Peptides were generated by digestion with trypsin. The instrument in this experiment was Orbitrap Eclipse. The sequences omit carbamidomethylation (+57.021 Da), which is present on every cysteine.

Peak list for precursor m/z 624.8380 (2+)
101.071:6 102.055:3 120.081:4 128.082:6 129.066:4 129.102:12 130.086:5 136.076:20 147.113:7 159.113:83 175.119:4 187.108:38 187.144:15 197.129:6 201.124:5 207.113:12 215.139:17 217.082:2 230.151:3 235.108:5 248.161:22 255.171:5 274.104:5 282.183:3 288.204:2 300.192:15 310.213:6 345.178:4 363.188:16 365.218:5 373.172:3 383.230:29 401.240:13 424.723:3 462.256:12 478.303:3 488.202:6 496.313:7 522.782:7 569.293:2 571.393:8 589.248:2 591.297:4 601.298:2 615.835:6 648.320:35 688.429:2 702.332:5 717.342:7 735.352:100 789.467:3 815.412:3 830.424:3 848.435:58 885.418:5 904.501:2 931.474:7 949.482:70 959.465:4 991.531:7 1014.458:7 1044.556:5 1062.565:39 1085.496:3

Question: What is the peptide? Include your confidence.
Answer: SVLTISGEVDTK, 0.99

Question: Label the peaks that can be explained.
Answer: Imm-E (102.055) | y1-H2O (129.102) | y1-NH3 (130.086) | y1 (147.113) | a2 (159.113) | b2 (187.108) | internal-LT-CO (187.144) | internal-LT-H2O (197.129) | internal-IS (201.124) | internal-LT (215.139) | internal-DT (217.082) | y2-H2O (230.151) | y2 (248.161) | internal-SGE (274.104) | b3-H2O (282.183) | b3 (300.192) | y3-H2O (345.178) | y3 (363.188) | internal-SGEV (373.172) | b4-H2O (383.230) | b4 (401.240) | y8 2+ (424.723) | y4 (462.256) | b5-H2O (496.313) | y10-H2O 2+ (522.782) | y5 (591.297) | prec-H2O 2+ (615.835) | y6 (648.320) | y7-H2O (717.342) | y7 (735.352) | y8-H2O (830.424) | y8 (848.435) | y9-H2O (931.474) | y9 (949.482) | y10-H2O (1044.556) | y10 (1062.565)

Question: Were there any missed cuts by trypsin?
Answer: Zero.